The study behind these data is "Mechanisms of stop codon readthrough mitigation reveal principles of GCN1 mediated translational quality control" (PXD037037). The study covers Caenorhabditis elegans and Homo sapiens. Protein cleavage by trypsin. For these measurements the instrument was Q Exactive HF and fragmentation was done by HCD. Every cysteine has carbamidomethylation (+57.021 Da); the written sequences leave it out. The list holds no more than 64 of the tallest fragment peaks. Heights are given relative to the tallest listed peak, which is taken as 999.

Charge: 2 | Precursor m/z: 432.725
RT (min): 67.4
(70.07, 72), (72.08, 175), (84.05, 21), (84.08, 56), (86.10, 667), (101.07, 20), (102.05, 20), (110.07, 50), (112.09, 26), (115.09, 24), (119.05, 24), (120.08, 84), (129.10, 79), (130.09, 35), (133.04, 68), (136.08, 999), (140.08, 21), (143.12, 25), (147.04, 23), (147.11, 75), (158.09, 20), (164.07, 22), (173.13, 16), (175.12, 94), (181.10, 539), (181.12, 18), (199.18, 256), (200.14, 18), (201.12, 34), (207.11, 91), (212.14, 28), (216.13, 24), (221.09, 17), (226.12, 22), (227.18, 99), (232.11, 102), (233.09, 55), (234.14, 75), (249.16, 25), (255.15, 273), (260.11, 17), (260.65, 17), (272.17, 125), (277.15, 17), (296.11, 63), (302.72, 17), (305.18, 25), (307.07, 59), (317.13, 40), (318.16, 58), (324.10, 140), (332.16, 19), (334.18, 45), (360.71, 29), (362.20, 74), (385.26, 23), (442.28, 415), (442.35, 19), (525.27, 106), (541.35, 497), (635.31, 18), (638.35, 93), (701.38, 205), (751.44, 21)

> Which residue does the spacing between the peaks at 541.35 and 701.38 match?
Peak-to-peak difference 160.03; matches cysteine (C) with carbamidomethylation, residue mass 160.03.

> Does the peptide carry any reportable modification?
Negative.

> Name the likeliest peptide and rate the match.
YCVGLPR [99%]

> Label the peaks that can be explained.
[(175.12, "y1"), (272.17, "y2"), (385.26, "y3"), (442.28, "y4"), (541.35, "y5"), (701.38, "y6"), (324.10, "b2"), (158.09, "y1-NH3"), (255.15, "y2-NH3"), (296.11, "a2"), (232.11, "internal CV-CO"), (260.11, "internal CV"), (317.13, "internal CVG"), (70.07, "imm. P"), (72.08, "imm. V"), (86.10, "imm. L/I"), (112.09, "imm. R-NH3"), (133.04, "imm. C(cam)"), (136.08, "imm. Y")]

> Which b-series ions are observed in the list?
b2.